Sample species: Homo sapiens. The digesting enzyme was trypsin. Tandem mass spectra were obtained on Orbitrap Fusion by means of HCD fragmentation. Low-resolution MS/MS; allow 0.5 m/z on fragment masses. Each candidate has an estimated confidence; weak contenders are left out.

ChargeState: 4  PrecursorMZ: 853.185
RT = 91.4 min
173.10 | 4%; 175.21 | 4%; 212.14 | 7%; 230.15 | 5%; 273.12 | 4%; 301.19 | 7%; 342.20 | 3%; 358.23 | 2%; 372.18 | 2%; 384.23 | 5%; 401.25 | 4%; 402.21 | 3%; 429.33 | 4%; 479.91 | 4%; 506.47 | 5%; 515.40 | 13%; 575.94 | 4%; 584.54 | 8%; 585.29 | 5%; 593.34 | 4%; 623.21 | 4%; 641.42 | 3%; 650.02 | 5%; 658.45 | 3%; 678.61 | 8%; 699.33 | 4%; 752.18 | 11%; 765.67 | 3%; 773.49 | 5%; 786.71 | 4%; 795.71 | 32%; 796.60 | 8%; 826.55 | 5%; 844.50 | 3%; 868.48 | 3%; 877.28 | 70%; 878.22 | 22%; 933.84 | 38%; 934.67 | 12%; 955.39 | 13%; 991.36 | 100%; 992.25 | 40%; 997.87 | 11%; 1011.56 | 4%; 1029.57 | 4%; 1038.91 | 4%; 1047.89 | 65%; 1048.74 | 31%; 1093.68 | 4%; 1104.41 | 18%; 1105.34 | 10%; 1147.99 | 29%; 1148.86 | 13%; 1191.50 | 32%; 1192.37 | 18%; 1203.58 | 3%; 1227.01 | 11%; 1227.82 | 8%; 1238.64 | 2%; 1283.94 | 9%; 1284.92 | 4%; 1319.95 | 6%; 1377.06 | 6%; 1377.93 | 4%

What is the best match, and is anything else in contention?
ATGATQQDANASSLLDIYSFWLNRSAKVPER
Match confidence: secure

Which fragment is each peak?
991.36: y16^2
877.28: y14^2
1047.89: y17^2
933.84: y15^2
1191.50: y20^2
795.71: y13^2
1147.99: y19^2
1104.41: y18^2
515.40: b11^2
1227.01: y21^2
752.18: y12^2
1283.94: y22^2
678.61: y11^2
212.14: b3-H2O
301.19: b4
1377.06: y24^2
230.15: b3
585.29: y10^2
401.25: y3
699.33: y6
1029.57: b11
175.21: y1
173.10: b2
1011.56: b11-H2O
658.45: b7
844.50: b9
1203.58: b13

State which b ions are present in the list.
b2, b3, b4, b7, b9, b11 and b13.

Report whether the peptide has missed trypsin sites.
2 in total, after R24 and K27.

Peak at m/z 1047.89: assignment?
The peak at m/z 1047.89 is y17^2: the last 17 residues (LDIYSFWLNRSAKVPER), charge 2+.